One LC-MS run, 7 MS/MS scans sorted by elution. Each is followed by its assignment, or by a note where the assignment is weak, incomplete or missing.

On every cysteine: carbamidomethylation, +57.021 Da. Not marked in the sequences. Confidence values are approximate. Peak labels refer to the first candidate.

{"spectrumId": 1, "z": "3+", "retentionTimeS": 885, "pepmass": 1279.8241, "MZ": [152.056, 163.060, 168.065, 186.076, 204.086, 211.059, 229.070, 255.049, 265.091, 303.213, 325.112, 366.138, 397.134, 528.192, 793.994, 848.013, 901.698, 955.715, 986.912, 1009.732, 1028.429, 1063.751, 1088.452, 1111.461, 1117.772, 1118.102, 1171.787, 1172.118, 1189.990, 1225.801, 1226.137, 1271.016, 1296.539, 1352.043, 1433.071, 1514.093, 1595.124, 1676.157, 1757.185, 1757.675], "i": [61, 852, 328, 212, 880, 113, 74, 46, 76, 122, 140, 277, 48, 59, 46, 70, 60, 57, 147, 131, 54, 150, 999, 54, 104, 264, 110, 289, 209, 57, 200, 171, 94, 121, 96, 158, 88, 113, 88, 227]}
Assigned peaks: -
Candidate peptides: no confident match

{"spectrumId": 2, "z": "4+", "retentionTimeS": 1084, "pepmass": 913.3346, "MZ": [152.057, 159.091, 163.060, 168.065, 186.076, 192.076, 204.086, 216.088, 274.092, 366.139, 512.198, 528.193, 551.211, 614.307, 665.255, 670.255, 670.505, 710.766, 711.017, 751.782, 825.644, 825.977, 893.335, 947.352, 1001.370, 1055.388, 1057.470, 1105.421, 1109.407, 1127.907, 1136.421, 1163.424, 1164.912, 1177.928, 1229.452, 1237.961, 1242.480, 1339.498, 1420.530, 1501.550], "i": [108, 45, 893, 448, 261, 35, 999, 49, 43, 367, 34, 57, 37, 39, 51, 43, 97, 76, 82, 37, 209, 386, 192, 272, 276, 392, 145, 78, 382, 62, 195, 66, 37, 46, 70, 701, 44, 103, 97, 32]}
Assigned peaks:
- 551.211: y_4
- 665.255: y_5
- 1105.421: y_9
- 1242.480: y_10
- 168.065: oxonium HexNAc-2H2O
- 186.076: oxonium HexNAc-H2O
- 204.086: oxonium HexNAc
- 366.139: oxonium HexHexNAc
- 528.193: oxonium Hex2HexNAc
- 670.255: Y2 4+
- 710.766: Y3 4+
- 825.644: Y1 3+
- 893.335: Y2 3+
- 947.352: Y3 3+
- 1001.370: Y4 3+
- 1055.388: Y5 3+
- 1136.421: Y0 2+
- 1237.961: Y1 2+
- 1339.498: Y2 2+
- 1420.530: Y3 2+
- 1501.550: Y4 2+
- 159.091: imm. W
- 670.505: Y2 4+ isotope
- 711.017: Y3 4+ isotope
- 825.977: Y1 3+ isotope
Candidate peptides:
1. WGQNCSCHHGGYYNCEDK plus an N-glycan near 1378 Da; its composition is open	good

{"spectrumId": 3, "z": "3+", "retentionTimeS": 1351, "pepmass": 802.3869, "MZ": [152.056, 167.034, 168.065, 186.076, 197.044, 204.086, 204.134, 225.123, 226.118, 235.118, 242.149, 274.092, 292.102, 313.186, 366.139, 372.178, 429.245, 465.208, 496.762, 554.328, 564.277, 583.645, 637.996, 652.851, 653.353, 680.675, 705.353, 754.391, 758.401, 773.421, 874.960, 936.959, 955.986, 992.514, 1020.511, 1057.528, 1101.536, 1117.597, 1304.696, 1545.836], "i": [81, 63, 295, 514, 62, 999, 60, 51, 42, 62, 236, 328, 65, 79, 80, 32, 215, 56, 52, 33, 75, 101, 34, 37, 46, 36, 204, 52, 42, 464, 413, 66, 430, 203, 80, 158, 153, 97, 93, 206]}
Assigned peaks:
- 204.134: y_2
- 429.245: y_4
- 758.401: y_7
- 992.514: y_9
- 496.762: y_9 2+
- 1304.696: y_13
- 652.851: y_13 2+
- 242.149: b_2
- 313.186: b_3
- 554.328: b_6
- 1117.597: b_11
- 225.123: b_2-NH3
- 168.065: oxonium HexNAc-2H2O
- 186.076: oxonium HexNAc-H2O
- 204.086: oxonium HexNAc
- 274.092: oxonium NeuAc-H2O
- 292.102: oxonium NeuAc
- 366.139: oxonium HexHexNAc
- 583.645: Y1 3+
- 773.421: Y0 2+
- 874.960: Y1 2+
- 1545.836: Y0
- 226.118: internal PQ
- 235.118: internal PH
- 465.208: internal PHTE
- 564.277: internal PHTEV
- 653.353: y_13 2+ isotope
Candidate peptides:
1. LQAAGLPHT(+859.31)EVPQGK	good
PTMs: O-linked sugar of composition HexNAc2Hex1NeuAc1 on T9 | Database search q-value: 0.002

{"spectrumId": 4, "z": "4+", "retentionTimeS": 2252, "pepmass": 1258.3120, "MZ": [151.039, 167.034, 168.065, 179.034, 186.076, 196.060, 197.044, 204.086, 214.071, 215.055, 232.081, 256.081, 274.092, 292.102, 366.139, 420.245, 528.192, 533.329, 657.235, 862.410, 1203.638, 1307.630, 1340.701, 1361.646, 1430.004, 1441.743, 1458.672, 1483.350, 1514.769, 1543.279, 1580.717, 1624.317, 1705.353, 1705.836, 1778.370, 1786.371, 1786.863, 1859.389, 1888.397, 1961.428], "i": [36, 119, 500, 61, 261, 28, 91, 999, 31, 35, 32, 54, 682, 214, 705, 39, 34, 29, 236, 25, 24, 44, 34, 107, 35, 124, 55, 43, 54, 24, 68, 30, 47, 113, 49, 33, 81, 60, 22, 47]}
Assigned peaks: -
Candidate peptides: none found

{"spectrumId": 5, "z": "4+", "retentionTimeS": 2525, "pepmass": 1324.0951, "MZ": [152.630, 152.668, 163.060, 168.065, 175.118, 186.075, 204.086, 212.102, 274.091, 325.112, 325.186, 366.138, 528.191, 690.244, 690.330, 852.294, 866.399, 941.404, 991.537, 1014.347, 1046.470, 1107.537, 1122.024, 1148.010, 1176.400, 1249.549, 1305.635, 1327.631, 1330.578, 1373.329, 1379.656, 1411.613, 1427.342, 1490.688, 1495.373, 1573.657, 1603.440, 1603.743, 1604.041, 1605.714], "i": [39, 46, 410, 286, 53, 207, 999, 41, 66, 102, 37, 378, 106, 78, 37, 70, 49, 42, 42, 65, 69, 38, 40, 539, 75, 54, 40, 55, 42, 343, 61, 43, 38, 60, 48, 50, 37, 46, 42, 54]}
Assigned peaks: -
Candidate peptides: no confident match

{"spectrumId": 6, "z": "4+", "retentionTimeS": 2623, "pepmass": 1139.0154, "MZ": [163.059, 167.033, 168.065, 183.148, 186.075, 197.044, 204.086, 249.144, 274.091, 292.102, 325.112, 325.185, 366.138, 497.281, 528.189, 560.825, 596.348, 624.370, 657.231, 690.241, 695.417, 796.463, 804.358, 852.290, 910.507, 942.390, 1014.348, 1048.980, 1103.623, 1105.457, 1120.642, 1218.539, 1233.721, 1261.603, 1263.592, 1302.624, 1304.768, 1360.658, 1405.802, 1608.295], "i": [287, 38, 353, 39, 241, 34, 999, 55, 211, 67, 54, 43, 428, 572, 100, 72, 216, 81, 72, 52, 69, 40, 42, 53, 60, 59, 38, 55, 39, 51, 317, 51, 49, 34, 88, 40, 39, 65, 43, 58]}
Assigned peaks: -
Candidate peptides: not identified

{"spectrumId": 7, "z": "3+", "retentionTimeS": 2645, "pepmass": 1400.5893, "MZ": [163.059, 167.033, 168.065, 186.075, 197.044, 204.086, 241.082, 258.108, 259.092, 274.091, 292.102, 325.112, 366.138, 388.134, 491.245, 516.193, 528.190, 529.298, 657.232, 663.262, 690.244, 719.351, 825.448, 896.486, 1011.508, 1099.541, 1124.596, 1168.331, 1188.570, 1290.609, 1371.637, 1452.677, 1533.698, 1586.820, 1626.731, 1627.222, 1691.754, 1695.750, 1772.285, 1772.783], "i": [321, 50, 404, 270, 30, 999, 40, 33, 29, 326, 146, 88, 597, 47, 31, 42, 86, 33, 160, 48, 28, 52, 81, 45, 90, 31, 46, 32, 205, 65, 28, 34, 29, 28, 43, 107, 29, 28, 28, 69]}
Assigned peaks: -
Candidate peptides: unassigned

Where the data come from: The proteins underwent trypsin digestion. Frag. method: HCD.